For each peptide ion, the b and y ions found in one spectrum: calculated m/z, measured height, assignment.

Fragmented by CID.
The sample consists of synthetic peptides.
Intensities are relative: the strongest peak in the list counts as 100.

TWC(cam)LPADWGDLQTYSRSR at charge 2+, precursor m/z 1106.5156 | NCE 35
418.2521 4 y3
448.1649 7 b3
505.2841 1 y4
561.2490 6 b4
563.2860 2 y9²⁺
591.7968 1 y10²⁺
658.3018 2 b5
668.3475 3 y5
684.8364 100 y11²⁺
729.3389 2 b6
742.3499 2 y12²⁺
769.3951 3 y6
777.8684 1 y13²⁺
826.3948 13 y14²⁺
844.3658 12 b7
882.9368 6 y15²⁺
897.4537 3 y7
962.9521 6 y16²⁺
1010.5378 61 y8
1019.4598 3 b17²⁺
1030.4451 5 b8
1125.5647 2 y9
1182.5862 7 y10
1202.4935 8 b10
1315.5776 1 b11
1368.6655 73 y11
1483.6924 2 y12
1544.6838 1 b13
1554.7295 1 y13
1651.7823 2 y14
1924.8970 1 y16
1950.8802 2 b16

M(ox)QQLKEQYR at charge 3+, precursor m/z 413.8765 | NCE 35
175.1190 10 y1
233.6241 1 y3²⁺
276.1013 19 b2
298.1454 3 y4²⁺
323.1731 5 b5²⁺
338.1823 26 y2
362.1928 51 y5²⁺
387.6944 10 b6²⁺
404.1598 17 b3
418.7349 76 y6²⁺
451.7237 3 b7²⁺
466.2408 27 y3
482.7642 100 y7²⁺
517.2439 20 b4
533.2553 3 b8²⁺
546.7935 29 y8²⁺
595.2834 45 y4
645.3389 4 b5
723.3784 2 y5
774.3815 1 b6
836.4625 1 y6
902.4400 1 b7

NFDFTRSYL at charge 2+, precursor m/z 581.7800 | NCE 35
262.1186 36 b2
295.1652 8 y2
320.1767 1 y5²⁺
377.1456 16 b3
382.1973 6 y3
391.1850 1 b6²⁺
393.7109 1 y6²⁺
434.7010 3 b7²⁺
451.2243 1 y7²⁺
516.2327 64 b8²⁺
524.2140 20 b4
524.7585 20 y8²⁺
538.2984 12 y4
625.2617 6 b5
639.3461 31 y5
781.3628 15 b6
786.4145 35 y6
868.3948 19 b7
901.4414 100 y7
1031.4581 21 b8
1048.5098 1 y8

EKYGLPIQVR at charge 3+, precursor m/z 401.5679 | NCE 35
137.5973 1 y2²⁺
175.1190 5 y1
201.6266 3 y3²⁺
211.1077 1 b3²⁺
258.1448 1 b2
258.1686 1 y4²⁺
274.1874 5 y2
296.1605 2 b5²⁺
306.6950 100 y5²⁺
344.6869 7 b6²⁺
363.2371 1 y6²⁺
401.2289 1 b7²⁺
402.2459 8 y3
421.2082 1 b3
473.2794 2 y8²⁺
478.2296 1 b4
514.7924 1 b9²⁺
515.3300 8 y4
537.3269 1 y9²⁺
591.3137 7 b5
612.3828 9 y5
688.3665 1 b6
725.4669 1 y6
801.4505 1 b7

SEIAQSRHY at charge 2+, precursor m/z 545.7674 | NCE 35
182.0812 3 y1
217.0819 34 b2
319.1401 13 y2
330.1660 22 b3
345.6695 1 y5²⁺
381.1881 12 y6²⁺
401.2031 8 b4
437.7301 53 y7²⁺
455.2305 69 b8²⁺
475.2412 10 y3
502.2514 4 y8²⁺
529.2617 100 b5
562.2732 35 y4
616.2937 1 b6
690.3318 35 y5
761.3689 51 y6
772.3948 30 b7
874.4530 9 y7
909.4537 10 b8

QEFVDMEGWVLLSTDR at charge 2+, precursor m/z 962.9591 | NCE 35
290.1459 3 y2
391.1936 16 y3
405.1768 7 b3
478.2256 80 y4
504.2453 7 b4
588.3064 4 y10²⁺
591.3097 53 y5
619.2722 16 b5
704.3937 100 y6
711.3401 15 y12²⁺
750.3127 6 b6
803.4622 59 y7
834.4085 15 y14²⁺
879.3553 23 b7
936.3768 49 b8
989.5414 30 y8
1046.5629 86 y9
1122.4561 20 b9
1175.6055 36 y10
1221.5245 45 b10
1306.6460 41 y11
1334.6085 17 b11
1421.6730 50 y12
1447.6926 25 b12
1520.7413 13 y13
1534.7246 8 b13
1635.7723 1 b14
1667.8098 15 y14
1750.7993 2 b15

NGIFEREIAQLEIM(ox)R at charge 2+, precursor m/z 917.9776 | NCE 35
285.1557 7 b3
322.1544 2 y2
423.7089 1 b7²⁺
432.2242 2 b4
435.2384 34 y3
438.7340 1 y7²⁺
480.2509 2 b8²⁺
495.2761 1 y8²⁺
559.7974 1 y9²⁺
561.2667 2 b5
564.2810 9 y4
579.7988 10 b10²⁺
636.3408 11 b11²⁺
637.8479 39 y10²⁺
677.3651 9 y5
700.8621 13 b12²⁺
702.3692 6 y11²⁺
717.3679 19 b6
757.4041 4 b13²⁺
775.9034 5 y12²⁺
805.4236 15 y6
832.4454 12 y13²⁺
846.4105 30 b7
860.9562 13 y14²⁺
876.4608 27 y7
959.4945 26 b8
989.5448 17 y8
1030.5316 29 b9
1118.5874 17 y9
1158.5902 30 b10
1271.6743 29 b11
1274.6885 1 y10
1400.7168 100 b12
1403.7311 3 y11
1513.8009 19 b13
1550.7996 1 y12
1660.8363 16 b14
1663.8835 2 y13

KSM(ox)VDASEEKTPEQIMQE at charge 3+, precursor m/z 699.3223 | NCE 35
216.1343 1 b2
276.1190 10 y2
289.1361 1 b5²⁺
363.1697 1 b3
368.1707 3 b7²⁺
407.1595 2 y3
462.2381 6 b4
497.2133 3 b9²⁺
520.2435 4 y4
552.2737 37 y9²⁺
561.2608 11 b10²⁺
577.2650 8 b5
611.7846 32 b11²⁺
616.7950 39 y10²⁺
648.3021 14 y5
660.3110 5 b12²⁺
681.3163 100 y11²⁺
724.8323 5 y12²⁺
735.3342 3 b7
760.3509 4 y13²⁺
777.3447 2 y6
788.8616 8 b14²⁺
845.4036 13 b15²⁺
864.3768 4 b8
867.3986 3 y15²⁺
874.3975 8 y7
910.9239 71 b16²⁺
974.9532 53 b17²⁺
975.4452 43 y8
993.4194 3 b9
1103.5402 4 y9
1121.5143 11 b10
1222.5620 1 b11
1232.5828 2 y10
1576.7159 1 b14

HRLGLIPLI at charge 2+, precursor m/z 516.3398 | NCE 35
245.1860 4 y2
289.1821 1 b5²⁺
294.1673 3 b2
342.2387 53 y3
345.7241 3 b6²⁺
394.2505 27 b7²⁺
407.2514 1 b3
447.8104 1 y8²⁺
450.7925 71 b8²⁺
455.3228 5 y4
464.2728 1 b4
568.4069 1 y5
577.3569 5 b5
625.4283 1 y6
690.4410 100 b6
738.5124 3 y7
787.4937 1 b7
894.6135 1 y8
900.5778 3 b8